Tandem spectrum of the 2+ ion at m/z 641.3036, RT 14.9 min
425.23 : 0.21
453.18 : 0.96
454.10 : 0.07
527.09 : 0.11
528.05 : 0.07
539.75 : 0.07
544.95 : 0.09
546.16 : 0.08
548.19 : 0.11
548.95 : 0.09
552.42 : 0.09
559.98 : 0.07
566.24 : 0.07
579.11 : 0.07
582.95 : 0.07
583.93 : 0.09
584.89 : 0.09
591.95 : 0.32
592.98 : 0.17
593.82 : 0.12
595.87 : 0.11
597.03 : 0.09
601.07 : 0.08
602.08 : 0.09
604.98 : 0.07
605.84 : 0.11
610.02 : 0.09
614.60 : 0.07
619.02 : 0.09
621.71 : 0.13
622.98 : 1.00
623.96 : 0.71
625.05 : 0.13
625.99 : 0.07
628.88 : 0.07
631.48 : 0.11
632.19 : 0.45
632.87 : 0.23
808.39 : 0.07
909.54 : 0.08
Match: no peptide assigned
Precursor neutral mass: 1280.593 Da

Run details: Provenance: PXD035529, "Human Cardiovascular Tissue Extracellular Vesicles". Recorded for this sample: organism: Homo sapiens; material: carotid artery tissue extracellular vesicles. The digest was prepared with trypsin. Spectra were acquired by CID fragmentation; the instrument was Orbitrap Fusion Lumos. Fragments were measured at unit resolution, so match them within 0.5 m/z.